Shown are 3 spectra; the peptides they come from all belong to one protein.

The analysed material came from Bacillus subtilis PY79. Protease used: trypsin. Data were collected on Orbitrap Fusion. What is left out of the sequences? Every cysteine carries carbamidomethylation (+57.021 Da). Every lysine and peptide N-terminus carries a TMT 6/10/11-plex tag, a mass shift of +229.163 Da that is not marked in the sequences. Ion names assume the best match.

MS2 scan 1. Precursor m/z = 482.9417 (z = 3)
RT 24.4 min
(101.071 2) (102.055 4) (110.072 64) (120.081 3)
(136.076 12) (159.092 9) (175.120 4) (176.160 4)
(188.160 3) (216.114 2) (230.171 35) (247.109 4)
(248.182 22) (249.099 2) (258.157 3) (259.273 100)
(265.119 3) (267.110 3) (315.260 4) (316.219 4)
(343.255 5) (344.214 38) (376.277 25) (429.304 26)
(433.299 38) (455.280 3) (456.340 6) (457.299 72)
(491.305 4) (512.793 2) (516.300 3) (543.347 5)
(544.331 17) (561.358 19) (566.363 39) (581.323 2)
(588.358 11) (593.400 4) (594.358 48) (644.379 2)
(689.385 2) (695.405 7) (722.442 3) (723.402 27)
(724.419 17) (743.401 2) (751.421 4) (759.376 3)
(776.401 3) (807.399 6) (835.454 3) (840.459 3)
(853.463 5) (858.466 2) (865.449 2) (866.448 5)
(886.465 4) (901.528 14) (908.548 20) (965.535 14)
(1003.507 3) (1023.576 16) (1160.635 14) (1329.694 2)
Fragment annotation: y1+ at 376.28, y2+ at 433.30, y3+ at 561.36, y4+ at 724.42, y5+ at 853.46, b1+ at 344.21, b2+ at 457.30, b3+ at 594.36, b4+ at 723.40, b5+ at 886.47, y3-H2O+ at 543.35, y3-NH3+ at 544.33, y5-H2O+ at 835.45, a1+ at 316.22, a2+ at 429.30, a3+ at 566.36, a4+ at 695.41, a5+ at 858.47, HE-H2O internal at 249.10, HE internal at 267.11, imm(Q) at 101.07, imm(E) at 102.06, imm(H) at 110.07, imm(Y) at 136.08, tag ion at 230.17
Peptide call: NIHEYQGK (prob. 0.99)

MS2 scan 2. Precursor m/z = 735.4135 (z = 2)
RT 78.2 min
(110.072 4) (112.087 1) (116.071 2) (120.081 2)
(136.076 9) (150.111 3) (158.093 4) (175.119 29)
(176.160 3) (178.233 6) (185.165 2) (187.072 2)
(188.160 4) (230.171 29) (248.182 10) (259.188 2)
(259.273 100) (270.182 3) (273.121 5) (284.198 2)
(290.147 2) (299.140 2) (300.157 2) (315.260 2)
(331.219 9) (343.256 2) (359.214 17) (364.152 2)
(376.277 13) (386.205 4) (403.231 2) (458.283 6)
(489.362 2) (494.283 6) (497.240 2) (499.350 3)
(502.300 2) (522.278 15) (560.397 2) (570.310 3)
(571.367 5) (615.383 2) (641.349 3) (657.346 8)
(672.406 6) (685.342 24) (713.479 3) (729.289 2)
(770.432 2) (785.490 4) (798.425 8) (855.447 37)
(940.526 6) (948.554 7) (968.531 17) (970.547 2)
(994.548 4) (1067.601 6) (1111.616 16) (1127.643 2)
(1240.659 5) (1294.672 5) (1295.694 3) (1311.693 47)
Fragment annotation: y1+ at 175.12, y2+ at 290.15, y3+ at 403.23, y4+ at 502.30, y5+ at 615.38, y6+ at 672.41, y7+ at 785.49, y8+ at 948.55, y9+ at 1111.62, b1+ at 359.21, b2+ at 522.28, b3+ at 685.34, b4+ at 798.43, b5+ at 855.45, b6+ at 968.53, b7+ at 1067.60, y1-NH3+ at 158.09, y2-NH3+ at 273.12, y3-NH3+ at 386.21, a1+ at 331.22, a2+ at 494.28, a3+ at 657.35, a4+ at 770.43, GLV internal at 270.18, IGL internal at 284.20, YYIG internal at 497.24, imm(R-NH3) at 112.09, imm(Y) at 136.08, tag ion at 230.17
Peptide call: EYYIGLVLDR (prob. 0.99)

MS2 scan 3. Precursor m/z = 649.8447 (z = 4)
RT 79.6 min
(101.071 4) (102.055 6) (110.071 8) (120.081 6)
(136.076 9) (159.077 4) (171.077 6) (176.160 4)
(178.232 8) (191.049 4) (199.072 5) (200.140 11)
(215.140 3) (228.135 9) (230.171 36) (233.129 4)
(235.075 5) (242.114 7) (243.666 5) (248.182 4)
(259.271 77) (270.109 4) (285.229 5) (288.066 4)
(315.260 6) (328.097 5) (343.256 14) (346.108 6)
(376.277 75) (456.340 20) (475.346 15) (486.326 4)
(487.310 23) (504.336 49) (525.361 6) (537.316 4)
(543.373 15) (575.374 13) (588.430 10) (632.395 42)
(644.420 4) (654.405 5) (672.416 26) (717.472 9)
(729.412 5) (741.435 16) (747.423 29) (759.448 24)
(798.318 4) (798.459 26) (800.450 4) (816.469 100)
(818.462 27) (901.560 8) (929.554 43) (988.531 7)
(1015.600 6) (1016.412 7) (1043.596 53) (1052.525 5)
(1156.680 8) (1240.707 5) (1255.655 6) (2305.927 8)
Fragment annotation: y1+ at 376.28, y2+ at 504.34, y3+ at 575.37, y4+ at 632.40, y5+ at 747.42, y6+ at 818.46, y8+ at 1052.53, b1+ at 343.26, b2+ at 456.34, b3+ at 543.37, b4+ at 672.42, b5+ at 759.45, b6+ at 816.47, b7+ at 929.55, b8+ at 1043.60, b9+ at 1156.68, y2-H2O+ at 486.33, y2-NH3+ at 487.31, y5-H2O+ at 729.41, y6-H2O+ at 800.45, y8-CH4SO+ at 988.53, b3-H2O+ at 525.36, b4-H2O+ at 654.41, b5-H2O+ at 741.44, b6-H2O+ at 798.46, b10-NH3+ at 1240.71, a1+ at 315.26, a4+ at 644.42, a7+ at 901.56, a8+ at 1015.60, SA internal at 159.08, LN-CO internal at 200.14, IT internal at 215.14, LN internal at 228.14, SM[Oxidation] internal at 235.08, imm(Q) at 101.07, imm(E) at 102.06, tag ion at 230.17
Peptide call: ILSESGLNITSAESM[Oxidation]ADGAQK (prob. 0.99)

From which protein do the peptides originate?
Succinate--CoA ligase [ADP-forming] subunit beta (sucC, P80886).

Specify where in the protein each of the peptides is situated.
NIHEYQGK (2-9), EYYIGLVLDR (107-116), ILSESGLNITSAESMADGAQK (360-380).

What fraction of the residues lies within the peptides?
Of the 385 residues in the protein, the peptides cover 39, or 10%.